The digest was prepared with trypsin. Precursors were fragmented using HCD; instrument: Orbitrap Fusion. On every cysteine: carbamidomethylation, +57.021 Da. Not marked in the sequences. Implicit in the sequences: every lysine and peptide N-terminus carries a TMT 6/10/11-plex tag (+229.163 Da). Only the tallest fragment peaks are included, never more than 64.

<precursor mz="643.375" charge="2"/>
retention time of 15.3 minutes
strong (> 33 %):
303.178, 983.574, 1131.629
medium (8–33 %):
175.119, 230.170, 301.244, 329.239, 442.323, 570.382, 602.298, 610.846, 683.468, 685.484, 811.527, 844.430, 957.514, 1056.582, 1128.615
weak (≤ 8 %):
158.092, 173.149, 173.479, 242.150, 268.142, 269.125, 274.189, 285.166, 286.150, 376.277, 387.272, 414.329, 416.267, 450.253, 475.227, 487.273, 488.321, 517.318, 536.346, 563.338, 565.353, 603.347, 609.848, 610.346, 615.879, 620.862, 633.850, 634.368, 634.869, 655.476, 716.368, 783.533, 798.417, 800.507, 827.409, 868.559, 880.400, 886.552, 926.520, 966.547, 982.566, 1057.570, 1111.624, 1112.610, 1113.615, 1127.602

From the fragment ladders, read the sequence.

A precursor at m/z 643.375 with charge 2+ means a neutral mass of 1284.735 Da.

y fragments, read from the C-terminus, starting with one water and one proton (19.018):
y1 175.119: +156.101 = R
y2 303.178: +128.059 = Q
y4 475.227: +172.049 = a gap that fits D + G (order open)
y6 716.368: +241.141 = a gap that fits L/I + Q (order open)
y7 844.430: +128.062 = Q
y8 957.514: +113.084 = L/I
What is left from the last y ion to MH+: 328.23 = V with the terminal +229.16

Beginning at a proton (1.007), read the b ions from the N-terminus:
b1 329.239: +328.232 = V with the terminal +229.16
b2 442.323: +113.084 = L/I
b3 570.382: +128.059 = Q
b4 683.468: +113.086 = L/I
b5 811.527: +128.059 = Q
b7 983.574: +172.047 = a gap that fits D + G (order open)
b8 1111.624: +128.050 = Q
Subtract the last b ion from the whole peptide (MH+, less water): 156.11 = R

From these steps alone: VLQLQ[gap 172.047]QR. Leu and Ile weigh the same, so both are written L.

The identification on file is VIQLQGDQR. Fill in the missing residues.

The gap of 172.047 is GD, calculated 172.048.
The whole peptide comes to 1284.735 Da, against 1284.735 measured.

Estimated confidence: confident
Fragment ions:
158.092: y1-NH3+
175.119: y1+
230.170: tag ion
242.150: internal IQ
285.166: y2-H2O+
286.150: y2-NH3+
301.244: a1+
303.178: y2+
329.239: b1+
414.329: a2+
442.323: b2+
475.227: y4+
570.382: b3+
634.368: parent-H2O++
634.869: parent-NH3++
655.476: a4+
683.468: b4+
716.368: y6+
783.533: a5+
811.527: b5+
827.409: y7-NH3+
844.430: y7+
957.514: y8+
966.547: b7-NH3+
983.574: b7+
1111.624: b8+